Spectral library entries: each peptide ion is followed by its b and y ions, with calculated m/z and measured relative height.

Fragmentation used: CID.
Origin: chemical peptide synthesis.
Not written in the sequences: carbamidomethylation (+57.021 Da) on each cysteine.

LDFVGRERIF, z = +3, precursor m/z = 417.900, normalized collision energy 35
166.086:4 = y1;229.118:16 = b2;344.692:3 = b6²⁺;376.187:4 = b3;389.222:20 = y6²⁺;409.214:11 = b7²⁺;438.756:15 = y7²⁺;512.290:100 = y8²⁺;
543.806:8 = b9²⁺;569.804:54 = y9²⁺

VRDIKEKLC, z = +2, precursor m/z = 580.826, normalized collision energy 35
179.048:6 = y1;256.177:3 = b2;292.133:16 = y2;339.186:1 = y5²⁺;371.204:12 = b3;420.228:11 = y3;435.264:26 = b7²⁺;484.288:12 = b4;
491.806:100 = b8²⁺;531.292:14 = y8²⁺;549.270:30 = y4;612.383:20 = b5;677.365:4 = y5;741.425:9 = b6;790.449:8 = y6;869.520:28 = b7;
905.476:6 = y7;982.604:13 = b8

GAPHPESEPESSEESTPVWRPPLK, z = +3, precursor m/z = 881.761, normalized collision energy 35
357.250:2 = y3;363.178:6 = b4;398.745:2 = y6²⁺;454.302:6 = y4;496.806:12 = y8²⁺;516.225:2 = b10²⁺;547.329:2 = y9²⁺;559.741:2 = b11²⁺;
589.273:5 = b6;590.846:3 = y10²⁺;603.257:4 = b12²⁺;610.404:11 = y5;655.367:3 = y11²⁺;667.778:5 = b13²⁺;676.305:2 = b7;719.888:5 = y12²⁺;
732.300:6 = b14²⁺;763.404:3 = y13²⁺;775.816:6 = b15²⁺;796.483:11 = y6;805.348:13 = b8;806.920:4 = y14²⁺;826.340:4 = b16²⁺;871.441:3 = y15²⁺;
874.866:1 = b17²⁺;895.551:3 = y7;902.400:1 = b9;919.968:9 = y16²⁺;924.400:2 = b18²⁺;984.489:2 = y17²⁺;992.604:43 = y8;1017.440:5 = b19²⁺;
1028.005:7 = y18²⁺;1031.443:6 = b10;1092.526:3 = y19²⁺;1093.652:6 = y9;1095.490:14 = b20²⁺;1118.475:3 = b11;1141.053:100 = y20²⁺;1144.017:2 = b21²⁺;
1180.684:7 = y10;1192.543:2 = b22²⁺;1205.507:2 = b12;1209.582:6 = y21²⁺;1249.085:7 = b23²⁺;1258.109:5 = y22²⁺;1309.726:2 = y11;1334.550:3 = b13;
1463.592:2 = b14;1651.672:2 = b16

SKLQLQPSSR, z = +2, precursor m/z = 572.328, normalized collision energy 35
175.119:6 = y1;216.134:20 = b2;262.151:4 = y2;329.218:16 = b3;344.193:1 = y6²⁺;349.183:3 = y3;398.240:3 = b7²⁺;408.222:2 = y7²⁺;
441.756:6 = b8²⁺;446.236:100 = y4;457.277:10 = b4;464.764:3 = y8²⁺;485.272:4 = b9²⁺;528.812:13 = y9²⁺;687.378:58 = y6;698.420:27 = b6;
795.472:4 = b7;815.437:67 = y7;882.504:4 = b8;928.521:81 = y8;969.536:3 = b9

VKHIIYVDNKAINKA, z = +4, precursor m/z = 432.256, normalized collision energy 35
218.150:2 = y2;228.171:2 = b2;239.660:2 = b4²⁺;258.661:3 = y5²⁺;296.202:16 = b5²⁺;322.708:1 = y6²⁺;323.524:2 = b8³⁺;332.193:6 = y3;
365.230:5 = b3;377.734:9 = b6²⁺;379.208:5 = y10³⁺;379.730:100 = y7²⁺;404.236:2 = b10³⁺;416.903:4 = y11³⁺;437.243:4 = y8²⁺;445.277:9 = y4;
478.314:21 = b4;484.782:57 = b8²⁺;486.777:14 = y9²⁺;500.284:8 = y13³⁺;516.314:16 = y5;541.803:7 = b9²⁺;542.982:11 = y14³⁺;546.323:5 = b14³⁺;
568.309:62 = y10²⁺;591.398:8 = b5;605.851:7 = b10²⁺;624.851:9 = y11²⁺;641.369:3 = b11²⁺;681.393:1 = y12²⁺;749.922:3 = y13²⁺;754.461:2 = b6;
873.479:2 = y8

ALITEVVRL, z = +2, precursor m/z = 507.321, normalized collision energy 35
185.128:11 = b2;288.203:21 = y2;298.213:12 = b3;387.271:15 = y3;399.260:8 = b4;415.261:25 = y7²⁺;441.774:100 = b8²⁺;471.803:1 = y8²⁺;
486.340:19 = y4;528.303:8 = b5;615.382:15 = y5;627.371:10 = b6;716.430:43 = y6;726.440:13 = b7;829.514:21 = y7;882.541:12 = b8

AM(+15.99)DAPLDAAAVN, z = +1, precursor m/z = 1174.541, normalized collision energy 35
405.144:1 = b4;615.281:2 = b6;730.308:7 = b7;770.404:14 = y8;801.345:7 = b8;841.441:3 = y9;872.382:15 = b9;943.419:27 = b10;
1042.487:100 = b11

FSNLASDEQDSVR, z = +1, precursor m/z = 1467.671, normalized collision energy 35
476.246:3 = y4;604.305:19 = y5;733.348:100 = y6;735.331:1 = b7;848.374:7 = y7;864.373:1 = b8;935.406:5 = y8;992.432:1 = b9;
1006.444:9 = y9;1107.459:3 = b10;1119.528:13 = y10;1233.571:13 = y11;1293.559:2 = b12;1320.603:3 = y12

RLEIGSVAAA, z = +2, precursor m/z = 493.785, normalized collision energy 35
161.092:3 = y2;232.129:2 = y3;331.198:1 = y4;378.224:2 = b7²⁺;399.235:3 = b3;413.743:30 = b8²⁺;449.261:100 = b9²⁺;475.251:6 = y6;
512.319:2 = b4;588.335:1 = y7;656.373:2 = b6;755.441:10 = b7;826.478:20 = b8

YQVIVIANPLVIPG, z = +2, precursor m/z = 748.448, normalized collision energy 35
286.176:10 = y3;391.198:3 = b3;504.282:3 = b4;595.381:10 = y6;603.350:12 = b5;709.424:14 = y7;716.434:17 = b6;780.461:6 = y8;
787.471:12 = b7;893.545:9 = y9;901.514:7 = b8;992.614:3 = y10;1111.651:3 = b10;1210.719:32 = b11;1323.803:100 = b12